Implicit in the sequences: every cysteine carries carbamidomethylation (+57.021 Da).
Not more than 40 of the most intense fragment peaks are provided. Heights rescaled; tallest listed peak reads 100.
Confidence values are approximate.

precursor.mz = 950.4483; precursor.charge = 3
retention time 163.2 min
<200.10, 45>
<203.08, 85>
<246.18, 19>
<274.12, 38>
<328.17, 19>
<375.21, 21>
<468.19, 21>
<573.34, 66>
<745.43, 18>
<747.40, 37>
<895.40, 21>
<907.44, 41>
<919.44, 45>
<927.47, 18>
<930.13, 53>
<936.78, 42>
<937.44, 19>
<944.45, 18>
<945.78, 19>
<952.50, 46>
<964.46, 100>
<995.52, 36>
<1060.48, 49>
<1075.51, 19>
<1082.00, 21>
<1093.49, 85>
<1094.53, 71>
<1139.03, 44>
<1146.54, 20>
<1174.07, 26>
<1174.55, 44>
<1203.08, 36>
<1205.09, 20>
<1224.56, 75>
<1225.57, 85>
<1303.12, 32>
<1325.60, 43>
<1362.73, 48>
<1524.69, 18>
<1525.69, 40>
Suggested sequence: AMAQTAIK(carb)AMHQAQTMEGCSSPMVVK (0.98)
Modified residues: carbamylation on K8
Molecular formula: C116H197N35O38S5
Mass error: +2.4 ppm
Intensity explained: 54%
Cleavages seen: 14 of 25
Source protein: CUGBP Elav-like family member 1 (CELF1, Q92879)
Location: 159-184
Taxon: Homo sapiens
Residues whose order the peaks leave open: A1-M2, Q4-T5, A6-I7, K8-M10, H11-Q12, A13-Q14, P22-V24, V25-K26
Annotated peaks:
246.18  y(2)
573.34  y(5)
747.40  y(7)
907.44  y(8)
964.46  y(9)
1093.49  y(10)
1224.56  y(11)
1325.60  y(12)
1524.69  y(14)
895.40  y(16)++
1082.00  y(19)++
1174.07  y(21)++
203.08  b(2)
274.12  b(3)
1075.51  y(10)-H2O
944.45  prec-H2O+++
200.10  AQ internal
328.17  PMV internal
1225.57  y(11) 13C

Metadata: Organism of origin: Homo sapiens. Sample details: strain: LoVo. Protein cleavage by trypsin. The fragments were produced by HCD.